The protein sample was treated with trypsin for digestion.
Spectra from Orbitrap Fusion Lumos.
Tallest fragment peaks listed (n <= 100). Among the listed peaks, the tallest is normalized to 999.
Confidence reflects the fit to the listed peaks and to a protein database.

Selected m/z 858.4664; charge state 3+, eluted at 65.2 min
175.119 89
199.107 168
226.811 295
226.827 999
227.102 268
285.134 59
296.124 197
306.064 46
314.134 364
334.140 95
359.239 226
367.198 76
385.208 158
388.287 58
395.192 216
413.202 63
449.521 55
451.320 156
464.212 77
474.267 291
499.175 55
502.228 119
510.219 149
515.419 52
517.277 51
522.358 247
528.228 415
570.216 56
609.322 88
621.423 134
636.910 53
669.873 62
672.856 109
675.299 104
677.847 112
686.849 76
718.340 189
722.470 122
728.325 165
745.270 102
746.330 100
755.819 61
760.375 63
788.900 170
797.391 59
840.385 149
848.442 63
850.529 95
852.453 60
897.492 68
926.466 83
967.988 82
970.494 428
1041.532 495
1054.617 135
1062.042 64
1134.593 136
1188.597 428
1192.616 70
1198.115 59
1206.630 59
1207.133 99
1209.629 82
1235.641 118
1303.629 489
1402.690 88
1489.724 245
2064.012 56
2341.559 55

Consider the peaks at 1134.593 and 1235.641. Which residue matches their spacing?
Gap of 101.048 observed, consistent with residue mass 101.048 for threonine (T).

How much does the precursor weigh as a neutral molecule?
By the relation M = (m/z − 1.00728) × 3, M is 2572.377 Da.

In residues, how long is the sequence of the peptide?
It contains 17 residues.

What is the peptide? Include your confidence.
(ac)-VDK(tmtpro)SQETTHFGFQTVAK(tmtpro)
Confidence: high

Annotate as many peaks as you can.
- y1, 451.320
- y2, 522.358
- y3, 621.423
- y4, 722.470
- y5, 850.529
- y7, 1054.617
- y9 2+, 669.873
- b6 2+, 517.277
- b7, 1134.593
- b8, 1235.641
- b9 2+, 686.849
- b10 2+, 760.375
- b11 2+, 788.900
- b13 2+, 926.466
- b16 2+, 1062.042
- b8-H2O 2+, 609.322
- b9-H2O 2+, 677.847
- b14-H2O 2+, 967.988
- precursor-H2O 3+, 852.453

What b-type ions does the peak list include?
b6, b7, b8, b9, b10, b11, b13 and b16.

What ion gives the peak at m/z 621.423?
The ion y3 gives the peak at m/z 621.423; it corresponds to the last 3 residues (VAK), charge 1+.